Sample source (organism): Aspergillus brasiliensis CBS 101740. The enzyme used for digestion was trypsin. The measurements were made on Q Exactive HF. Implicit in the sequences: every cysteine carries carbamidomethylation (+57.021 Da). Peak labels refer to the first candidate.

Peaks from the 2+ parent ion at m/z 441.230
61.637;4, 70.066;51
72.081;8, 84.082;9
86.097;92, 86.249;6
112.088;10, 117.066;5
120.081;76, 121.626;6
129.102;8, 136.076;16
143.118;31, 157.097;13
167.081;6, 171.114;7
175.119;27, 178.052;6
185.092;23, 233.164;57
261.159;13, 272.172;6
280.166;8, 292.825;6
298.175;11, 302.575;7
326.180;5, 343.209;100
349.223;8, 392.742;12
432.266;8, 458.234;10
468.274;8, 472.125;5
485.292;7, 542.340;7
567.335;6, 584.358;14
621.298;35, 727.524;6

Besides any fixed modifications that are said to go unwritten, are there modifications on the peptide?
No.

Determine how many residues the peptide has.
It contains 7 residues.

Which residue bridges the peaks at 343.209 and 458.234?
The gap amounts to 115.025; the matching residue is aspartate (D) at residue mass 115.027.

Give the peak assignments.
70.066: P immonium; 86.097: L/I immonium; 112.088: R-NH3 immonium; 120.081: F immonium; 136.076: Y immonium; 175.119: y1; 233.164: a2; 261.159: b2; 326.180: y3-NH3; 343.209: y3; 458.234: y4; 621.298: y5

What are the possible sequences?
* LFYDPAR (fairly confident, 90%)

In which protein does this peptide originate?
RuvB-like helicase (ASPBRDRAFT_193598, A0A1L9UTQ0), residues 430 to 436.

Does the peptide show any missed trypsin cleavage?
There are none.